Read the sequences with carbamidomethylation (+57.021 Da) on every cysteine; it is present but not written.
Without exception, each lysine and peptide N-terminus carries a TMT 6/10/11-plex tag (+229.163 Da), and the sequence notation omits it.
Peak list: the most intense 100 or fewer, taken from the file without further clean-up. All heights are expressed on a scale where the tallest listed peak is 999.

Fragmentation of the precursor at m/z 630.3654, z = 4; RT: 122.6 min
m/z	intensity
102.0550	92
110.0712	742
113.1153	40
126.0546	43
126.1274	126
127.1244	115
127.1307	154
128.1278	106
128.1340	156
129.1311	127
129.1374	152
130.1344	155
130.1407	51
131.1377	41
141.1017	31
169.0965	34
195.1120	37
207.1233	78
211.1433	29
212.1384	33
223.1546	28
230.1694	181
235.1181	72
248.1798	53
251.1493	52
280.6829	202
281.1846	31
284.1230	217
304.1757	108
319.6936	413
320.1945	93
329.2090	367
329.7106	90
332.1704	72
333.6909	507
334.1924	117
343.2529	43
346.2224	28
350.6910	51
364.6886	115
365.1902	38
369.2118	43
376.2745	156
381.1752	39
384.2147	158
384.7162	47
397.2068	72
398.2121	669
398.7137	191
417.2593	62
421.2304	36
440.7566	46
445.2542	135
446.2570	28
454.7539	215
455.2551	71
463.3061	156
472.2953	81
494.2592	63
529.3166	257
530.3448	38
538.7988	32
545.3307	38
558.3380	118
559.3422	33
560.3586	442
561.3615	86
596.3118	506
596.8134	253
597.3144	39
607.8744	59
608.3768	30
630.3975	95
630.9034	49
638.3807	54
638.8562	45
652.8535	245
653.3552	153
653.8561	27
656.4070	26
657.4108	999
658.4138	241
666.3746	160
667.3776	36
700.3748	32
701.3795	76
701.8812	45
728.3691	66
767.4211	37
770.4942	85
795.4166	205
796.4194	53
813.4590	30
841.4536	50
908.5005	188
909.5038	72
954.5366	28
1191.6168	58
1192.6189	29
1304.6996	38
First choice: LEGHELPADLPPHLIPPSK
Confidence in the match: high, 99%
Molecular formula: C111[13C]8H190N26[15N]2O31
Calculated mass: 2517.4361 Da
Precursor error: -1.4 ppm
Intensity explained: 85%
Backbone bonds with an ion: 15 of 18
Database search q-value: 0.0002
Protein: EH domain-containing protein 1 (Ehd1, Q9WVK4)
Residues: 512-530
Species: Mus musculus
Observed mass: 2517.432 Da
Order not shown by the fragments: P7-A8, P12-L14
Interpreted peaks:
mz,ion
102.06,Imm-E
110.07,Imm-H
126.13,tag reporter
127.12,tag reporter
127.13,tag reporter
128.13,tag reporter
128.13,tag reporter
129.13,tag reporter
129.14,tag reporter
130.13,tag reporter
130.14,tag reporter
131.14,tag reporter
141.10,internal PA-CO
169.10,internal PA
195.11,internal PP
207.12,internal PH-CO
211.14,internal LP
223.15,y_2-H2O++
230.17,tag ion
235.12,internal PH
251.15,internal HL
280.68,y_3++
281.18,y_3++ isotope
284.12,internal PAD
329.21,y_4++
329.71,y_4++ isotope
332.17,internal PPH
333.69,b_4++
334.19,b_4++ isotope
343.25,b_1
376.27,y_1
397.21,internal LPAD
398.21,b_5++
398.71,b_5++ isotope
445.25,internal LPPH
446.26,internal LPPH isotope
454.75,b_6++
455.26,b_6++ isotope
463.31,y_2
472.30,b_2
494.26,internal PADLP
529.32,b_3
538.80,b_8++
558.34,internal PPHLI
559.34,internal PPHLI isotope
560.36,y_3
561.36,y_3 isotope
596.31,b_9++
596.81,b_9++ isotope
597.31,b_9++ 2nd isotope
607.87,y_9++
608.38,y_9++ isotope
638.38,a_4
652.85,b_10++
653.36,b_10++ isotope
653.86,b_10++ 2nd isotope
657.41,y_4
658.41,y_4 isotope
666.37,b_4
667.38,b_4 isotope
701.38,b_11++
701.88,b_11++ isotope
767.42,a_5
770.49,y_5
795.42,b_5
796.42,b_5 isotope
908.50,b_6
909.50,b_6 isotope
1191.62,b_9
1192.62,b_9 isotope
1304.70,b_10

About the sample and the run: The sample was obtained from Mus musculus. Sample details: material: primary lung fibroblasts; tmt channels: control, hypoosmotic, hyperosmotic, low temperature, high temperature (duplicates) mixed in one run. Proteins were proteolysed with trypsin. Instrument used: Q Exactive. Fragmentation used: HCD.